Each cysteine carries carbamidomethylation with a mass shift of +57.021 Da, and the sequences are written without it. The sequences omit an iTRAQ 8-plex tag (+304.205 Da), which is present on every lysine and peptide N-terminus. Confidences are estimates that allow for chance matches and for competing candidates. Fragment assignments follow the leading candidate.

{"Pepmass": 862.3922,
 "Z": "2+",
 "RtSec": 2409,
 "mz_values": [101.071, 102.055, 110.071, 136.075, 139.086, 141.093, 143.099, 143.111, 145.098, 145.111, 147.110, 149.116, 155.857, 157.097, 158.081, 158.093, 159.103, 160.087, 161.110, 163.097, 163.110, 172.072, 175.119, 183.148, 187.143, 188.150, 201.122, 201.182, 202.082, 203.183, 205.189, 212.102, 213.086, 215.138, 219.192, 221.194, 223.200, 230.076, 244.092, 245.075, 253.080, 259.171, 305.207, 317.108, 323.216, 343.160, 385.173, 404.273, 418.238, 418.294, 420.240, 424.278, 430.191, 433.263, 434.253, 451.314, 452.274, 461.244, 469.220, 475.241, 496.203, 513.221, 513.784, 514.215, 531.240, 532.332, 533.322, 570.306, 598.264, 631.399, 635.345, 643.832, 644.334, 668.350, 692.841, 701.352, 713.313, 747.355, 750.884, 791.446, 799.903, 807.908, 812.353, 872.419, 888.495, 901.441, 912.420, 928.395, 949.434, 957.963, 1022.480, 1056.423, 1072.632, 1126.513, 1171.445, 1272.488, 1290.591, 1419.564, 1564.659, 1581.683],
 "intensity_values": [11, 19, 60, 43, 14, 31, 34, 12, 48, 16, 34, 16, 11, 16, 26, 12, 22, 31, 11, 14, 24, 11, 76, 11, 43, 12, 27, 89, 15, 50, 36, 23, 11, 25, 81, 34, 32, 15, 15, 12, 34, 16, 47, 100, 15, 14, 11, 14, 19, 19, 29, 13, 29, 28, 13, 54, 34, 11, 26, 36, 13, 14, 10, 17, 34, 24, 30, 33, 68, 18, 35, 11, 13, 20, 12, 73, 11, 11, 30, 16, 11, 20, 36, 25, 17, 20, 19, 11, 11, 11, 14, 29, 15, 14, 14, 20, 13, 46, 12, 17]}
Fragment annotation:
175.119 → y1 +R
469.220 → y3 +MY
598.264 → y4 +E
812.353 → y6 +VD
1056.423 → y8 +ED
1171.445 → y9 +D
1272.488 → y10 +T
452.274 → b1 +F
668.350 → b3 +TD
912.420 → b5 +ED
1126.513 → b7 +VD
158.093 → y1-NH3
424.278 → a1
102.055 → imm. E
136.075 → imm. Y
Best candidate: FTDEDVDEMYR [near certain]
PTMs: only the fixed ones
Elemental formula: C67[13C]7H110N17[15N]O27S
Mass error: -0.9 ppm
Share of listed intensity explained: 17%
Bonds covered: 7 of 10
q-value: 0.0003
Source protein: Putative myosin regulatory light chain 2 smooth muscle (C7M84_016912, A0A423SLL0)
Taxon: Penaeus vannamei
Neutral mass: 1722.770 Da

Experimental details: The sample under study is from Penaeus vannamei. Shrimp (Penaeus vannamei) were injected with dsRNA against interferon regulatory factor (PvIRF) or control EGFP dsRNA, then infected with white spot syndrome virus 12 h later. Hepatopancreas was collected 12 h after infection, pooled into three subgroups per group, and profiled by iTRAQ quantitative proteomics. Recorded for this sample: material: hepatopancreas; treatment: white spot syndrome virus infection; time: 12 h post infection. Proteolytic enzyme: trypsin. Instrument used: Q Exactive HF.